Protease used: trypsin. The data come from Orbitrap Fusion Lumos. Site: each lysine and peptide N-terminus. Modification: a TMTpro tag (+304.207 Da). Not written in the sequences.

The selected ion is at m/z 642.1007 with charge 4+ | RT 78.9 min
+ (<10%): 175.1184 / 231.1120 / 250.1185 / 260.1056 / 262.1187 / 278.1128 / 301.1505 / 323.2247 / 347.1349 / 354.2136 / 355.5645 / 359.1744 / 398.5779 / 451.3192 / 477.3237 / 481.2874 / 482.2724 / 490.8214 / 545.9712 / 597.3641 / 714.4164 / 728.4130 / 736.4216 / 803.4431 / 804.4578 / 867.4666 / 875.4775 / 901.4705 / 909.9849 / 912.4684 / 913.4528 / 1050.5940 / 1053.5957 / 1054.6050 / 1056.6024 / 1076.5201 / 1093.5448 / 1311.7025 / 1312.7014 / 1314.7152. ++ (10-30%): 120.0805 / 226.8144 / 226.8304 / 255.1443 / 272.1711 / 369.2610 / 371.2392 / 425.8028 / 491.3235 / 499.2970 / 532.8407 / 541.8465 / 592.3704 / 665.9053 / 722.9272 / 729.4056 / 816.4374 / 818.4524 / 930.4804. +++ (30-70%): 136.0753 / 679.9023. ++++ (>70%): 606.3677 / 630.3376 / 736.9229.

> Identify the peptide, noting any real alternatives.
KLMTEFNYNSVMQVPR
P(correct): 99%

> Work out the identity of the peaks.
m/z 175.1184: y1
m/z 272.1711: y2
m/z 371.2392: y3
m/z 499.2970: y4
m/z 630.3376: y5
m/z 729.4056: y6
m/z 816.4374: y7
m/z 930.4804: y8
m/z 1093.5448: y9
m/z 369.2610: b1++
m/z 425.8028: b2++
m/z 491.3235: b3++
m/z 541.8465: b4++
m/z 606.3677: b5++
m/z 679.9023: b6++
m/z 736.9229: b7++
m/z 818.4524: b8++
m/z 875.4775: b9++
m/z 255.1443: y2-NH3
m/z 354.2136: y3-NH3
m/z 481.2874: y4-H2O
m/z 482.2724: y4-NH3
m/z 912.4684: y8-H2O
m/z 913.4528: y8-NH3
m/z 1076.5201: y9-NH3
m/z 532.8407: b4-H2O++
m/z 597.3641: b5-H2O++
m/z 728.4130: b7-NH3++
m/z 909.9849: b10-H2O++
m/z 250.1185: NY-CO internal
m/z 260.1056: MQ internal
m/z 262.1187: FN internal
m/z 278.1128: NY internal
m/z 301.1505: NSV internal
m/z 359.1744: VMQ internal
m/z 120.0805: imm(F)
m/z 136.0753: imm(Y)

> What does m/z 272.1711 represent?
The annotation at m/z 272.1711 is y2, which stands for the last 2 residues (PR), charge 1+.

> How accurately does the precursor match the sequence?
The calculated m/z is 642.1008, so the error is -0.1 ppm.

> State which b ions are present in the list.
b1, b2, b3, b4, b5, b6, b7, b8 and b9.